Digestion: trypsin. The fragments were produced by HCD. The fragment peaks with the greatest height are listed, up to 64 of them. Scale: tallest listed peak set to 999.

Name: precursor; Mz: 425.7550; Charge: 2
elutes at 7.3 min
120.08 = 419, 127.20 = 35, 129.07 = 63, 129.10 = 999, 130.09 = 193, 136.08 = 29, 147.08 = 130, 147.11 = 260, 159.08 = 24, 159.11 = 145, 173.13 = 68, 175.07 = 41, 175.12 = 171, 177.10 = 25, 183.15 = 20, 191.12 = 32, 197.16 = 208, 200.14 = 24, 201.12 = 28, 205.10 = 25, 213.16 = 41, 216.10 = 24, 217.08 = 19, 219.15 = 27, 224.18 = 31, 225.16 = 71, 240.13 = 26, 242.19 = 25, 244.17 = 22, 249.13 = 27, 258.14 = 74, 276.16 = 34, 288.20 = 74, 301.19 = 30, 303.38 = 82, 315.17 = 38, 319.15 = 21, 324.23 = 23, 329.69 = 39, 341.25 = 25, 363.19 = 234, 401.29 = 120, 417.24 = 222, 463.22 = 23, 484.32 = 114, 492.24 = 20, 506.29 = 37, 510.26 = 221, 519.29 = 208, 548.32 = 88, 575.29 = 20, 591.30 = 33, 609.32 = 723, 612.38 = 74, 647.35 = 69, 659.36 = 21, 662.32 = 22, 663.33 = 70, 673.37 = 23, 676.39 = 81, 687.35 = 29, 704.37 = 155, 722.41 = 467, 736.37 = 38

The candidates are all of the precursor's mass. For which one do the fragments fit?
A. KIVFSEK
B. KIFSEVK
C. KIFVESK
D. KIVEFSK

A

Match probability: 99%
Ion assignments: y1 +K (147.11); y2 +E (276.16); y3 +S (363.19); y4 +F (510.26); y5 +V (609.32); y6 +I (722.41); b2 +KI (242.19); b3 +V (341.25); y1-H2O (129.10); y1-NH3 (130.09); y2-H2O (258.14); b2-H2O (224.18); b2-NH3 (225.16); b3-NH3 (324.23); precursor-NH3++ (417.24); internal IV (213.16); internal VFSE (463.22); imm. F (120.08)